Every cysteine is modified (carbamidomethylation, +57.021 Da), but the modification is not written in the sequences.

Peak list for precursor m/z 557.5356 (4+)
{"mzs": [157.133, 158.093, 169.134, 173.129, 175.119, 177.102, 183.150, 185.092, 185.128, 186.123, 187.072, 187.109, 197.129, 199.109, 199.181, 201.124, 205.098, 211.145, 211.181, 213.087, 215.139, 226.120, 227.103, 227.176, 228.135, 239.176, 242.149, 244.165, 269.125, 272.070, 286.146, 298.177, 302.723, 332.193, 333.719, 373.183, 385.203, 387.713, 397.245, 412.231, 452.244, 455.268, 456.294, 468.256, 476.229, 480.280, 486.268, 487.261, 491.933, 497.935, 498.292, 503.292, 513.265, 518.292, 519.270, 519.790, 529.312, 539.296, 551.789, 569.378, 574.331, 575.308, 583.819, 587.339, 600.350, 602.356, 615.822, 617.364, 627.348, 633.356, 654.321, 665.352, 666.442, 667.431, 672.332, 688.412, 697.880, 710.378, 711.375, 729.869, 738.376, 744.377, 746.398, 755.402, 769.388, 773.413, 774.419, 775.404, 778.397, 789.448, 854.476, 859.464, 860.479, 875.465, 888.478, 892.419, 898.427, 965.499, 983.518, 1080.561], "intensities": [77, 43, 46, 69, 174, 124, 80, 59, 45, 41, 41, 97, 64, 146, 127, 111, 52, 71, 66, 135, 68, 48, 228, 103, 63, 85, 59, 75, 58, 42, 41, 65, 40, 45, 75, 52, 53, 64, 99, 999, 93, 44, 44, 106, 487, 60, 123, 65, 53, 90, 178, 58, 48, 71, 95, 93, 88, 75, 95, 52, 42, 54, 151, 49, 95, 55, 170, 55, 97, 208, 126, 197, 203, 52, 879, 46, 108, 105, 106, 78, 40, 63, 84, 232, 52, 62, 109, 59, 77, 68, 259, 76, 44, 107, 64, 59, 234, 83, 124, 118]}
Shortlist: {"ERSLADPEVQEILRDPGM[+15.9949]R": "high"}
Chemical formula: C92H155N29O33S
Explained intensity: 44%
Bonds covered: 11 of 18
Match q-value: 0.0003
Protein match: Stress-induced-phosphoprotein 1 (sti-1, O16259)
Protein positions: 264-282
Species: Caenorhabditis elegans
Precursor neutral mass: 2226.113 Da
Order not shown by the fragments: E1-R2, A5-D6, I12-D15, P16-M18
Matched peaks:
158.093,y1-NH3
175.119,y1
269.125,b2-NH3
286.146,b2
373.183,b3
385.203,b7++
412.231,y4-CH4SO
455.268,y8-CH4SO++
468.256,b4-H2O
476.229,y4
486.268,b4
487.261,y8++
519.270,y13+++
519.790,y9-CH4SO++
539.296,b5-H2O
551.789,y9++
583.819,y10-CH4SO++
615.822,y10++
633.356,y11-CH4SO++
654.321,b6-H2O
665.352,y11++
672.332,b6
729.869,y12++
746.398,y13-CH4SO++
769.388,b7
778.397,y13++
898.427,b8

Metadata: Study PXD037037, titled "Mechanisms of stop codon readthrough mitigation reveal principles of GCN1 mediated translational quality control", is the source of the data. The study covers Caenorhabditis elegans and Homo sapiens. The protease here was trypsin. These are HCD spectra acquired on Q Exactive HF.